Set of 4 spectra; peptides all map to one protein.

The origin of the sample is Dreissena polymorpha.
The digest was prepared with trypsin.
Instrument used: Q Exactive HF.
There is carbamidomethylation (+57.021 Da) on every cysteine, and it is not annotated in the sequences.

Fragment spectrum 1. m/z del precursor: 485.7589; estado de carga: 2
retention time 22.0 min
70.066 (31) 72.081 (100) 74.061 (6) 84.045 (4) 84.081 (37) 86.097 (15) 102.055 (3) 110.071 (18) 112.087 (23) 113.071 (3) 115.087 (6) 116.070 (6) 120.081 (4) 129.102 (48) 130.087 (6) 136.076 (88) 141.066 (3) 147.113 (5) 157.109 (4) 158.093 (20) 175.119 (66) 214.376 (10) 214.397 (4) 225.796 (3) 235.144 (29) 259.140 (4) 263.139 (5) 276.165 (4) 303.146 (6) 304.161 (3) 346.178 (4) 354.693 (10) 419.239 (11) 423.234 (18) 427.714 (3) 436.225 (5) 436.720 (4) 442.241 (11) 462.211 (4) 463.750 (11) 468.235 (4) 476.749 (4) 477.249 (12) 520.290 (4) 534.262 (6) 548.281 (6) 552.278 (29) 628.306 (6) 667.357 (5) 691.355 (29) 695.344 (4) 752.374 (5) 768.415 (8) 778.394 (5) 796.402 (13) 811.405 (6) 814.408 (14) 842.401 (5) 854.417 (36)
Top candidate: VYREFTR (prob. 99%)
Labelled peaks: 175.119 (y1), 276.165 (y2), 423.234 (y3), 552.278 (y4), 354.693 (y5++), 436.225 (y6++), 263.139 (b2), 419.239 (b3), 548.281 (b4), 695.344 (b5), 796.402 (b6), 157.109 (y1-H2O), 158.093 (y1-NH3), 259.140 (y2-NH3), 534.262 (y4-H2O), 691.355 (y5-NH3), 346.178 (y5-NH3++), 854.417 (y6-NH3), 427.714 (y6-NH3++), 778.394 (b6-H2O), 235.144 (a2), 520.290 (a4), 667.357 (a5), 476.749 (p-H2O++), 477.249 (p-NH3++), 72.081 (immonium V), 74.061 (immonium T), 84.045 (immonium E-H2O), 102.055 (immonium E), 112.087 (immonium R-NH3), 120.081 (immonium F), 136.076 (immonium Y)

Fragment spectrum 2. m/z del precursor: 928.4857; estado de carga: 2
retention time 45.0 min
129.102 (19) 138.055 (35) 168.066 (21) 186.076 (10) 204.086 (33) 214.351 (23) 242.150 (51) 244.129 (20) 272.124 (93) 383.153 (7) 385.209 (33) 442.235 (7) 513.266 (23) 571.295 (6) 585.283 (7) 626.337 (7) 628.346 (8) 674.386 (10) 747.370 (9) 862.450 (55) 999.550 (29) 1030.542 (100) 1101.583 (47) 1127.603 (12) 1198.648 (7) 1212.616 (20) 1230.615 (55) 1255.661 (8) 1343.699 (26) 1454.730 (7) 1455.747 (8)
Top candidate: DGVLQIEAPAPHSVSAHK (prob. 99%)
Labelled peaks: 442.235 (y4), 628.346 (y6), 862.450 (y8), 1030.542 (y10), 1101.583 (y11), 1230.615 (y12), 1343.699 (y13), 272.124 (b3), 385.209 (b4), 513.266 (b5), 129.102 (y1-H2O), 1212.616 (y12-H2O), 1454.730 (y14-NH3), 244.129 (a3), 242.150 (int LQ)

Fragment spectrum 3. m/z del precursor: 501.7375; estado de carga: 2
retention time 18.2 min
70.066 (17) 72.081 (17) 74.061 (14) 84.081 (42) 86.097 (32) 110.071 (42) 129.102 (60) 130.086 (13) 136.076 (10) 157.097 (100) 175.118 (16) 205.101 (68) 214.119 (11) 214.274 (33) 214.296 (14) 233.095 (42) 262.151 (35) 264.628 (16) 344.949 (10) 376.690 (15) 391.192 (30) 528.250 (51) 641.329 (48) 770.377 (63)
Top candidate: TMELHESR (prob. 99%)
Labelled peaks: 175.118 (y1), 262.151 (y2), 391.192 (y3), 528.250 (y4), 264.628 (y4++), 641.329 (y5), 770.377 (y6), 233.095 (b2), 376.690 (y6-H2O++), 74.061 (a1), 205.101 (a2), 86.097 (immonium L/I), 110.071 (immonium H)

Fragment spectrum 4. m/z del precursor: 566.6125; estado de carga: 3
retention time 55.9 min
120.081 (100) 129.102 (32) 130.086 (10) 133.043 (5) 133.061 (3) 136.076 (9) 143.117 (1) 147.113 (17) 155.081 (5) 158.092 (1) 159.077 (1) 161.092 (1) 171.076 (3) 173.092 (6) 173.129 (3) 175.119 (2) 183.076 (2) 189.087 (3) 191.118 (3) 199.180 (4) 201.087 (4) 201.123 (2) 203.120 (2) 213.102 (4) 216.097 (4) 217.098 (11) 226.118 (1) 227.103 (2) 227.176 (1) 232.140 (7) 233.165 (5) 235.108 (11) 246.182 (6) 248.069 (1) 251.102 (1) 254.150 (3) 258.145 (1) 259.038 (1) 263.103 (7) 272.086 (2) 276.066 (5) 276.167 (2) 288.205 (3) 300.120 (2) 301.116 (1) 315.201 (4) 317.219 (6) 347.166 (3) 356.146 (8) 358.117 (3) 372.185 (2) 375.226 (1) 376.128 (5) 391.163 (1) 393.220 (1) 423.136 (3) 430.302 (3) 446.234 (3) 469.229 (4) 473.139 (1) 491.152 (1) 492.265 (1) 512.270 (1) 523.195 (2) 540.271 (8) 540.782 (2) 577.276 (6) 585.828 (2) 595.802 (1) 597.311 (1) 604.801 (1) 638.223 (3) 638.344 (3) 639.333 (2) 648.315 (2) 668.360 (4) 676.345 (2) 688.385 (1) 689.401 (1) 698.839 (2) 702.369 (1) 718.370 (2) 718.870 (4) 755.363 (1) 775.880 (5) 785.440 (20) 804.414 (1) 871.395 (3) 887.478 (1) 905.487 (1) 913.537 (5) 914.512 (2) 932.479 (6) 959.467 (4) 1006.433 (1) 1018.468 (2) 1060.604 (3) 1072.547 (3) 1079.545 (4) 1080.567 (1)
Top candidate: FDCSQFKPEEIAVK (prob. 99%)
Labelled peaks: 147.113 (y1), 246.182 (y2), 317.219 (y3), 430.302 (y4), 688.385 (y6), 785.440 (y7), 393.220 (y7++), 913.537 (y8), 1060.604 (y9), 638.344 (y11++), 718.370 (y12++), 775.880 (y13++), 263.103 (b2), 423.136 (b3), 638.223 (b5), 129.102 (y1-H2O), 130.086 (y1-NH3), 585.828 (y10-H2O++), 235.108 (a2), 216.097 (int SQ), 227.103 (int PE), 248.069 (int CS), 276.066 (int DC), 356.146 (int PEE), 358.117 (int CSQ-H2O), 376.128 (int CSQ), 469.229 (int PEEI), 491.152 (int DCSQ), 523.195 (int CSQF), 639.333 (int PEEIAV), 120.081 (immonium F), 133.043 (immonium C(cam))

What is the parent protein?
SHSP domain-containing protein (DPMN_013538, A0A9D4S2L9).

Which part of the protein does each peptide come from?
TMELHESR (36-43), FDCSQFKPEEIAVK (87-100), VYREFTR (121-127), DGVLQIEAPAPHSVSAHK (147-164).

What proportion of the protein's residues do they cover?
47 of 176 residues, which is 27%.